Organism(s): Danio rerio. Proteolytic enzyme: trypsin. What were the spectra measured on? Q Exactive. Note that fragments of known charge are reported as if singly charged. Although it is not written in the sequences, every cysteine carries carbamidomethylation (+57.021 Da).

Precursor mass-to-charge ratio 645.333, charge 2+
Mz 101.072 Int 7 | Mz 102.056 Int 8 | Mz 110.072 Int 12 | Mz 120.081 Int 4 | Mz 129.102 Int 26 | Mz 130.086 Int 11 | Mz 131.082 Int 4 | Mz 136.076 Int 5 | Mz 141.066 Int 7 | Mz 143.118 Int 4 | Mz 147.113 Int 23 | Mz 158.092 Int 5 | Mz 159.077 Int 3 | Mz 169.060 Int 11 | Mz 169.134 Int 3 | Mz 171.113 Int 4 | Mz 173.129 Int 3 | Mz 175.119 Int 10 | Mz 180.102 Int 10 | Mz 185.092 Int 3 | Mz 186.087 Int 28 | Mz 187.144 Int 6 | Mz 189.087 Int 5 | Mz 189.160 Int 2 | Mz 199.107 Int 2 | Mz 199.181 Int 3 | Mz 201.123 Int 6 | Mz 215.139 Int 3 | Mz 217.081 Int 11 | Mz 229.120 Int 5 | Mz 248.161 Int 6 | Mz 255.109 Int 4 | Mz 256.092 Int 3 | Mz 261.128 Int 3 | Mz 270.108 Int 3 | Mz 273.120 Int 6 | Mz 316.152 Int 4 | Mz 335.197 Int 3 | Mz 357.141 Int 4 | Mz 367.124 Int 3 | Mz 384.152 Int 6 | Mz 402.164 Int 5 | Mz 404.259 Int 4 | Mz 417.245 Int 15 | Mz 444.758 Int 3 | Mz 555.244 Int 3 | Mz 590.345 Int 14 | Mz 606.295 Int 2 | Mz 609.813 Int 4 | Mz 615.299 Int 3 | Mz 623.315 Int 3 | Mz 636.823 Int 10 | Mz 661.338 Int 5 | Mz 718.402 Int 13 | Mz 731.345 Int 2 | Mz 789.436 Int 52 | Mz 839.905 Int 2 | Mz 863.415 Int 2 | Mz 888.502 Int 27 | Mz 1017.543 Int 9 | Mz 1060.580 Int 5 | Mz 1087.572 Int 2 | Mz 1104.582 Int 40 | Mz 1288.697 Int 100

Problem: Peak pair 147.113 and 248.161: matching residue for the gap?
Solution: Taking the difference yields 101.048, in agreement with threonine (T), residue mass 101.048.

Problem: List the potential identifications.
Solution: ANSEVAQWRTK (confident)

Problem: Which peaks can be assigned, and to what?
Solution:
- y1 +K, 147.113
- y2 +T, 248.161
- y3 +R, 404.259
- y4 +W, 590.345
- y5 +Q, 718.402
- y6 +A, 789.436
- y7 +V, 888.502
- y7²⁺, 444.758
- y8 +E, 1017.543
- y9 +S, 1104.582
- y10²⁺ +N, 609.813
- b2 +AN, 186.087
- b3 +S, 273.120
- b4 +E, 402.164
- y1-H2O, 129.102
- y1-NH3, 130.086
- y9-NH3, 1087.572
- b2-NH3, 169.060
- b3-H2O, 255.109
- b3-NH3, 256.092
- b4-H2O, 384.152
- b6-NH3, 555.244
- a2, 158.092
- prec-NH3²⁺, 636.823
- internal VA-CO, 143.118
- internal VA, 171.113
- internal SE-CO, 189.087
- internal EV-CO, 201.123
- internal SE, 217.081
- internal EV, 229.120
- internal SEV, 316.152
- immonium Q, 101.072
- immonium E, 102.056

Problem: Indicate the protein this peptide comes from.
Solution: Myosin-7 (LOC100329748, A0AC58ISS6), residues 1368 to 1378 (shared; other genes: 16).

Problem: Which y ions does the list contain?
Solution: y1, y2, y3, y4, y5, y6, y7, y8, y9 and y10.

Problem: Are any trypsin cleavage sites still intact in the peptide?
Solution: 1 missed: after R9.